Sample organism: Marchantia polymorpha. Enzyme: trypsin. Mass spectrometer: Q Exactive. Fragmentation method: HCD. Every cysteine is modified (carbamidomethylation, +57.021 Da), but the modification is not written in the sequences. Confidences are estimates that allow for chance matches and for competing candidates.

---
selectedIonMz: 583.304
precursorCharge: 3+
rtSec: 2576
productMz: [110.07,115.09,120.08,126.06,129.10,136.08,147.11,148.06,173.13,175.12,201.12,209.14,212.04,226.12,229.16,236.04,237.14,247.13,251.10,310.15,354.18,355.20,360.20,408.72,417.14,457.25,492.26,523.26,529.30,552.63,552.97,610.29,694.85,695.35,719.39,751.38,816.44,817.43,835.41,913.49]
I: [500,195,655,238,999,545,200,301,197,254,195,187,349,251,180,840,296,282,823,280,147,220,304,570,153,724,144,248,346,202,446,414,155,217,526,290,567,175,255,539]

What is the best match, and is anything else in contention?
TAHVNSPQPPPVAYNR (confidence 99%)

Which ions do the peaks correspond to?
110.07 [H immonium]; 136.08 [Y immonium]; 175.12 [y1]; 209.14 [internal-HV-CO]; 226.12 [internal-PQ]; 237.14 [internal-HV]; 310.15 [b3]; 354.18 [b7++]; 360.20 [y6++]; 408.72 [y7++]; 457.25 [y8++]; 523.26 [b5]; 610.29 [b6]; 719.39 [y6]; 816.44 [y7]; 835.41 [b8]; 913.49 [y8]

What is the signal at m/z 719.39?
The ion at m/z 719.39 is y6, corresponding to the last 6 residues (PVAYNR), charge 1+.

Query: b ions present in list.
b3, b5, b6, b7 and b8.

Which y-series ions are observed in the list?
y1, y6, y7 and y8.

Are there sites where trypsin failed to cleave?
Zero missed sites.